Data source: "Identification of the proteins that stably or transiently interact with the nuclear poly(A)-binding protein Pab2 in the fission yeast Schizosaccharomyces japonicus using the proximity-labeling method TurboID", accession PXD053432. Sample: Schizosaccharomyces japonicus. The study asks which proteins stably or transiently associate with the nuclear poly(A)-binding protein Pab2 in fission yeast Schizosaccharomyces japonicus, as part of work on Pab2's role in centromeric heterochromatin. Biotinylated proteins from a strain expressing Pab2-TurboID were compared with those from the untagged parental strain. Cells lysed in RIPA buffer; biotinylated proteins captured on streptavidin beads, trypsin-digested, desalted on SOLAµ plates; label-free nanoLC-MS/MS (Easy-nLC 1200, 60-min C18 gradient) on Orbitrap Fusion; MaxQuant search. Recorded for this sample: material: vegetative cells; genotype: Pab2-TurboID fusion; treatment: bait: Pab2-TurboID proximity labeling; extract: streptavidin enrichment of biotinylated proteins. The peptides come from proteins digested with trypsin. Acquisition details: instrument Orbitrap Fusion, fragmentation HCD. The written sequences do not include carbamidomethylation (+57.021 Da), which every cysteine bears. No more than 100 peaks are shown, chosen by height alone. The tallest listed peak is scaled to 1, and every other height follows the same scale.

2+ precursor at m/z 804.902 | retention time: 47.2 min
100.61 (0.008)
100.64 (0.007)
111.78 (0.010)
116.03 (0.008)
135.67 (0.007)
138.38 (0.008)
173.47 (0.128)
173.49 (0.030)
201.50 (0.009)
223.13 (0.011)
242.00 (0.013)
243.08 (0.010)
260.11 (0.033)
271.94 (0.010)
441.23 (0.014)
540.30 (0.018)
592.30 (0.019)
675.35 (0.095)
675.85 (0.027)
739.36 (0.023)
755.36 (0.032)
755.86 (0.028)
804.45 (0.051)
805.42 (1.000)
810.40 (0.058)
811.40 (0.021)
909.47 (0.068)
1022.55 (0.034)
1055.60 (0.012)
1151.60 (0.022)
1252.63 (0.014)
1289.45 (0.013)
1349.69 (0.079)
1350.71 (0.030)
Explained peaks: 260.11 = b2+; 441.23 = PTEI internal; 540.30 = PTEIV internal; 592.30 = y6+; 675.35 = y13++; 675.85 = y13++ isotope; 739.36 = y7+; 755.36 = y14++; 755.86 = y14++ isotope; 810.40 = y8+; 811.40 = y8+ isotope; 909.47 = y9+; 1022.55 = y10+; 1151.60 = y11+; 1252.63 = y12+; 1349.69 = y13+
Matches:
1. VCPTEIVAFSEAASK (firm)
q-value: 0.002
Observed mass: 1607.789 Da
Cleavage: one end was not made by the enzyme
Order taken from the database: S10-K15